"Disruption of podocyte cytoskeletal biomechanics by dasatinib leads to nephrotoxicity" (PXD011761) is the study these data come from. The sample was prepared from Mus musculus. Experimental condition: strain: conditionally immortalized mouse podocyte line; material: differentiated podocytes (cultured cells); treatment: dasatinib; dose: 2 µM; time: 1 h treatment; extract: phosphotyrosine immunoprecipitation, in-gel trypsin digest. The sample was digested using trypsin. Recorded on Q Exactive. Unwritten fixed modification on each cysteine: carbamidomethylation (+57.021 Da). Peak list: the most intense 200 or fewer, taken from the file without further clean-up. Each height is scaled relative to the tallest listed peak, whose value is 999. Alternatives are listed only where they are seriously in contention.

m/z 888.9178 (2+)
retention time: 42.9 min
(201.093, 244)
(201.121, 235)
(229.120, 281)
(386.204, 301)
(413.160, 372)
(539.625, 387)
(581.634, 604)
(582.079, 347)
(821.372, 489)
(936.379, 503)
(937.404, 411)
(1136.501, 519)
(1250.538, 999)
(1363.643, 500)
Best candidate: VENALNSIDSESNQEK 90%
Modified residues: none
Chemical formula: C71H117N21O32
Calculated mass: 1775.8174 Da
Explained intensity: 62%
Source protein: Protein Shroom4 (Shroom4, Q1W617)
Taxon: Mus musculus
Neutral mass: 1775.821 Da
Interpreted peaks:
y11	1250.538
y10	1136.501
y8	936.379
y12	1363.643
y7	821.372
y3-H2O	386.204
b2	229.120
a2	201.121